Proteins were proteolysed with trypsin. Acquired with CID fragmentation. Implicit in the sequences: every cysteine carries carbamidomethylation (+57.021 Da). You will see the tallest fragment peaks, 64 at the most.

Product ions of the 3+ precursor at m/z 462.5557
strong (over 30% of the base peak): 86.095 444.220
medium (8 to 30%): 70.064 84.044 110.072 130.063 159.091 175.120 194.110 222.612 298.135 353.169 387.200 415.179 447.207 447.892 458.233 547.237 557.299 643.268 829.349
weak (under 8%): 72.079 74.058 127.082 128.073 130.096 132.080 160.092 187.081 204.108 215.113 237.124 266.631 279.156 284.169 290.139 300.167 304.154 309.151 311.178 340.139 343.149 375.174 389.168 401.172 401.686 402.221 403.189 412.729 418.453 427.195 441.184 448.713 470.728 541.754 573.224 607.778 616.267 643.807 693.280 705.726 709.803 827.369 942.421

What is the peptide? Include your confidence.
TAMHMAWLGPDR - confident

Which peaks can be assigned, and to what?
86.10 [Imm-L/I]; 444.22 [y4+]; 557.30 [y5+]; 159.09 [Imm-W]; 175.12 [y1+]; 387.20 [y3+]; 222.61 [y4++]; 70.06 [Imm-P]; 110.07 [Imm-H]; 829.35 [b7+]; 643.27 [b6+]; 415.18 [b7++]; 279.16 [y5++]; 427.20 [y4-NH3+]; 942.42 [b8+]; 441.18 [b4+]; 541.75 [y9++]

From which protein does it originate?
Glycine dehydrogenase (gcvP1, I3R783), residues 345 to 356.

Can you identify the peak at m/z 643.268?
Identity of m/z 643.268: b6+ - the first 6 residues (TAMHMA), charge 1+.